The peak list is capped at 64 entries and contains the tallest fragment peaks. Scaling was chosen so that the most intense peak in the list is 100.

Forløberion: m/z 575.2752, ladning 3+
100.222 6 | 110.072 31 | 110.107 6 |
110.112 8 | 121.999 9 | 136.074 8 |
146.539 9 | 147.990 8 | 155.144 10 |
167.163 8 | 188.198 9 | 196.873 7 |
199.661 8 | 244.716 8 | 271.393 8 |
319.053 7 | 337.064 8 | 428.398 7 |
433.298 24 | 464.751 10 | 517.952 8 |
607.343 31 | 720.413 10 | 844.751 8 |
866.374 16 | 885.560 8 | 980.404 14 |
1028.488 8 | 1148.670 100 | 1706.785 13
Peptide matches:
- [TMT6plex]-GGDEYDNHC[Propionamide]GK[TMT6plex]: 90%
Modifications: a TMT 6/10/11-plex tag on the N-terminus, propionamide on C9 and a TMT 6/10/11-plex tag on K11 | Formula: C66[13C]8H112N18[15N]2O25S | Theoretical neutral mass: 1722.8037 Da | Backbone bonds with an ion: 4 of 10 | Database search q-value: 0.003 | Measured neutral mass: 1722.804 Da | Order not shown by the fragments: G1-D6, G10-K11
Peak identities: 110.072 is immonium H; 136.074 is immonium Y; 433.298 is y2; 607.343 is y3; 866.374 is b6; 980.404 is b7

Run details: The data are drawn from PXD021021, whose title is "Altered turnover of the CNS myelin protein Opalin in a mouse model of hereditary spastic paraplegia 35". The origin of the sample is Mus musculus. Sample details: material: brain myelin; mixed conditions: wild type and FA2H knockout at 6, 13 and 17 months. Protein digestion was performed with trypsin. MS/MS acquired on LTQ Orbitrap Velos. The software merged each recognised isotope cluster into one peak at charge 1.